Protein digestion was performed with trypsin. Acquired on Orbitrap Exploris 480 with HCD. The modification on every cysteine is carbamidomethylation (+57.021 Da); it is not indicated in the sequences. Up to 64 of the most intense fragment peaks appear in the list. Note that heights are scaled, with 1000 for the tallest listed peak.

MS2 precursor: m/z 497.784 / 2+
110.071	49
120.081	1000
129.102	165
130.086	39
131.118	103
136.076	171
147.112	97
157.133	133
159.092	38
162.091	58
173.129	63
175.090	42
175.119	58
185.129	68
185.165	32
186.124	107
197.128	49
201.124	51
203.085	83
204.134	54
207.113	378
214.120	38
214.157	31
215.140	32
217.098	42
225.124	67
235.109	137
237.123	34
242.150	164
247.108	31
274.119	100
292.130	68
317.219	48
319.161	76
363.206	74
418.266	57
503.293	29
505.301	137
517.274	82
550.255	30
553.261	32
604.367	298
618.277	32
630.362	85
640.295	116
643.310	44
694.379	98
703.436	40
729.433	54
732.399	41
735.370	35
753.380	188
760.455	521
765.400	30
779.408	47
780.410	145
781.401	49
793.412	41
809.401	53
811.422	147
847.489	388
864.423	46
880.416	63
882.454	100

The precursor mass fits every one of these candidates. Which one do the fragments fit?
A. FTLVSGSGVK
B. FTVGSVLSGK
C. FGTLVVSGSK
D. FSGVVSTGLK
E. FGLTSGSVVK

Option: D; peptide: FSGVVSTGLK.

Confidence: high
Annotated peaks: 147.112 (y1), 317.219 (y3), 418.266 (y4), 505.301 (y5), 604.367 (y6), 703.436 (y7), 760.455 (y8), 847.489 (y9), 235.109 (b2), 292.130 (b3), 735.370 (b8), 129.102 (y1-H2O), 130.086 (y1-NH3), 217.098 (b2-H2O), 274.119 (b3-H2O), 207.113 (a2), 120.081 (imm. F)